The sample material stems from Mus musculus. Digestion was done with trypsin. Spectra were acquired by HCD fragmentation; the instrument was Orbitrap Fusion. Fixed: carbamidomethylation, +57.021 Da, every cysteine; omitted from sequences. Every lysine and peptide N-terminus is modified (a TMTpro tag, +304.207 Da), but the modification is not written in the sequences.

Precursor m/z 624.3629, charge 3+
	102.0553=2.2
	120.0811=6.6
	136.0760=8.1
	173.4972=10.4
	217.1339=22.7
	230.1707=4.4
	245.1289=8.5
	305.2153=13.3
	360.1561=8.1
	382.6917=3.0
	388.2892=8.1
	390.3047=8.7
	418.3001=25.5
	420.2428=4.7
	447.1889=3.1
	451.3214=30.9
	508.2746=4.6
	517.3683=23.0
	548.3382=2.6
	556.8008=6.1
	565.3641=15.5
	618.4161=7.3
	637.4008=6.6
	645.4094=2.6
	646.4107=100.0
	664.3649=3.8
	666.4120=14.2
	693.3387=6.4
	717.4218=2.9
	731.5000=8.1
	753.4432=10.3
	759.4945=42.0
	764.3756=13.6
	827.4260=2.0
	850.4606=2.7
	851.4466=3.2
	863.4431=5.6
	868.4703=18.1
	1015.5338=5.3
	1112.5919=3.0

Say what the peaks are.
646.4107  b3
759.4945  b4
451.3214  y1
418.3001  b1
517.3683  b2
217.1339  PF-CO internal
868.4703  y5
565.3641  y2
666.4120  y3
305.2153  cleaved tag
753.4432  y4
390.3047  a1
245.1289  PF internal
731.5000  a4
360.1561  PFN[Deamidated] internal
618.4161  a3
120.0811  imm. F
556.8008  y7(2+)
1015.5338  y6
508.2746  y6(2+)
851.4466  y5-NH3
447.1889  PFN[Deamidated]S internal
1112.5919  y7
850.4606  y5-H2O
548.3382  y2-NH3
102.0553  imm. E

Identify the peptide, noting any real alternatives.
IVEIPFN[Deamidated]STNK - confident

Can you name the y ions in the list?
y1, y2, y3, y4, y5, y6 and y7.

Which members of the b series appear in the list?
b1, b2, b3 and b4.

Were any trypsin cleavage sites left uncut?
Count: 0.

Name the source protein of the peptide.
Sodium/potassium-transporting ATPase subunit alpha-1 (Atp1a1, Q8VDN2), residues 477 to 487.